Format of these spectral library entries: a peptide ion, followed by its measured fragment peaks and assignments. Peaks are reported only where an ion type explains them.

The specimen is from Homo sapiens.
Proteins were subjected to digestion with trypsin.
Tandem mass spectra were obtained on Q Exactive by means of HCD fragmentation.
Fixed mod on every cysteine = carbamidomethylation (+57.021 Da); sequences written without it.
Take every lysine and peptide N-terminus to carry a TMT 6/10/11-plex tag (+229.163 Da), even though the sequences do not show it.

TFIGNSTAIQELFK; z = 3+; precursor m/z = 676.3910
120.081  0.045 "Imm-F"
172.072  0.050 "internal-GN"
230.171  0.327 "intact tag"
258.109  0.120 "internal-QE"
331.219  0.060 "b1"
376.276  0.638 "y1"
438.265  0.086 "y5-H2O²⁺"
478.287  0.331 "b2"
523.345  1.000 "y2"
591.372  0.443 "b3"
636.429  0.516 "y3"
648.392  0.449 "b4"
747.464  0.073 "y4-H2O"
762.437  0.292 "b5"
765.472  0.222 "y4"
849.467  0.200 "b6"
876.503  0.121 "y5-NH3"
893.529  0.197 "y5"
932.506  0.113 "b7-H2O"
950.515  0.262 "b7"
1003.551  0.099 "b8-H2O"
1021.555  0.538 "b8"
Confidence: very high, 99%

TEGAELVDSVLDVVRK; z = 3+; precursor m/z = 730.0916
230.170  1.000 "intact tag"
303.223  0.106 "a1"
331.218  0.248 "b1"
365.761  0.886 "y4²⁺"
376.276  0.589 "y1"
432.266  0.109 "a2"
460.261  0.261 "b2"
515.352  0.156 "y2-NH3"
517.284  0.136 "b3"
560.326  0.114 "a4"
572.867  0.877 "y8²⁺"
588.319  0.204 "b4"
614.420  0.226 "y3-NH3"
689.368  0.107 "a5"
713.488  0.143 "y4-NH3"
717.363  0.786 "b5"
724.086  0.148 "prec-H2O³⁺"
828.516  0.184 "y5-NH3"
830.447  0.539 "b6"
845.541  0.132 "y5"
865.009  0.175 "y14²⁺"
929.520  0.279 "b7"
941.599  0.144 "y6-NH3"
958.625  0.166 "y6"
1044.543  0.396 "b8"
1113.564  0.128 "b9-H2O"
1131.574  0.127 "b9"
1144.728  0.181 "y8"
1259.753  0.238 "y9"
1358.823  0.172 "y10"
1458.752  0.142 "b12"
1471.915  0.095 "y11"
Confidence: very high, 99%